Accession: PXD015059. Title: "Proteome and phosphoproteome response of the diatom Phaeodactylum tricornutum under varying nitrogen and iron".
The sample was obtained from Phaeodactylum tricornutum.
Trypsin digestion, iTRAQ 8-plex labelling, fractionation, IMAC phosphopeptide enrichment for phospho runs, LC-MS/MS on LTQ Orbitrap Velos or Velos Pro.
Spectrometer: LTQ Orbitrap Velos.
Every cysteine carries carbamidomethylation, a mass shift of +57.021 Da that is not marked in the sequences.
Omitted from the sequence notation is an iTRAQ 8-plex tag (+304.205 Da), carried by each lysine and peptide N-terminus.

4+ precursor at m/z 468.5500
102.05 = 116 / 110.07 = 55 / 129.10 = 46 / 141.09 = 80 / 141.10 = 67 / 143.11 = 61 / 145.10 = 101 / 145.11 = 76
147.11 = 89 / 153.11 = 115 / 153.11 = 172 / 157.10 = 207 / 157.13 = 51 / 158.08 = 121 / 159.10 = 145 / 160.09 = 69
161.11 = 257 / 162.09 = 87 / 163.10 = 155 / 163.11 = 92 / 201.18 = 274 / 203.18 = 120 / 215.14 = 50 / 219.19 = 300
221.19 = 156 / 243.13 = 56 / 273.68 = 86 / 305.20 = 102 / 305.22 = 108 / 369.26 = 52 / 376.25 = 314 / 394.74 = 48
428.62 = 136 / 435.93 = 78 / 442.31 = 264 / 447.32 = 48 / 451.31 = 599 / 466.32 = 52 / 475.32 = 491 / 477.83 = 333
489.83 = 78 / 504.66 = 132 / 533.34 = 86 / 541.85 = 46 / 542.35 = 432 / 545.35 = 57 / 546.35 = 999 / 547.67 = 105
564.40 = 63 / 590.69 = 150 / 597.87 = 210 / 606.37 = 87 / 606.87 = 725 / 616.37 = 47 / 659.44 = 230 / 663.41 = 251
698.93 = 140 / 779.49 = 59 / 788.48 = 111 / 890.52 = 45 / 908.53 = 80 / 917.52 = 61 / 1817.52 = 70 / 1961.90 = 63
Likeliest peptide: AVAIEEAKK
Confidence in the match: confident, 99%
Mods: only the fixed ones | Chemical formula: C63[13C]21H147N20[15N]3O23 | Explained intensity: 55% | Bonds covered: 8 of 8 | Measured neutral mass: 1870.171 Da | Stretches of unproven order: none
Annotated peaks: 102.05 immonium E | 215.14 int IE-CO | 243.13 int IE | 305.22 tag ion | 376.25 b1 | 442.31 y2^2 | 447.32 a2 | 451.31 y1 | 475.32 b2 | 477.83 y3^2 | 533.34 y4-H2O^2 | 542.35 y4^2 | 546.35 b3 | 597.87 y5-H2O^2 | 606.87 y5^2 | 659.44 b4 | 663.41 y6^2 | 698.93 y7^2 | 788.48 b5 | 917.52 b6